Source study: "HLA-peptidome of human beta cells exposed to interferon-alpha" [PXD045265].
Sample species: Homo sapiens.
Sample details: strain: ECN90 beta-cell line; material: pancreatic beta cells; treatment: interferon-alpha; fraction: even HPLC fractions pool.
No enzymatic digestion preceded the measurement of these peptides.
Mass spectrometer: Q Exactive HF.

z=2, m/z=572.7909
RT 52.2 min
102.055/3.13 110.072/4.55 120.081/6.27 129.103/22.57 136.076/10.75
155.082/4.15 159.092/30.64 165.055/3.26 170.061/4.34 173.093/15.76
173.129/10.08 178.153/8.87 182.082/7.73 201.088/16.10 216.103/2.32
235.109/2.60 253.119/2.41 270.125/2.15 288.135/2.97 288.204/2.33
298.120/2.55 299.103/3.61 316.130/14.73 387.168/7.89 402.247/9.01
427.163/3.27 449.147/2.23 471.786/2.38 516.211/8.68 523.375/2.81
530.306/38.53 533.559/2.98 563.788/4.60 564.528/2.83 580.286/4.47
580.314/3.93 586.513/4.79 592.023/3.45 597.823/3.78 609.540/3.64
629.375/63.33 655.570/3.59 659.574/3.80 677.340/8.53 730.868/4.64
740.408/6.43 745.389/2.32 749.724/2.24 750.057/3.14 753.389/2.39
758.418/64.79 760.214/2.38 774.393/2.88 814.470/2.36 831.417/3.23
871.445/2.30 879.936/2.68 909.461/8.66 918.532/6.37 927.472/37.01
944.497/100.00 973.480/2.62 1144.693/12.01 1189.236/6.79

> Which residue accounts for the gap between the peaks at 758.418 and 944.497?
Here the gap is 186.079, a match for tryptophan (W) with its residue mass of 186.079.

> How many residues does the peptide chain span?
The peptide has 9 residues.

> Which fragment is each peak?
{"y2": 288.204, "y3": 402.247, "y4": 530.306, "y5": 629.375, "y6": 758.418, "y7": 944.497, "b2": 201.088, "b3": 387.168, "b4": 516.211, "y6-H2O": 740.408, "y7-NH3": 927.472, "a2": 173.093, "prec-H2O++": 563.788, "EW-CO internal": 288.135, "EW-H2O internal": 298.120, "EW internal": 316.130, "immonium E": 102.055, "immonium W": 159.092}

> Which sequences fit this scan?
AEWEVQNRI (secure, 99%)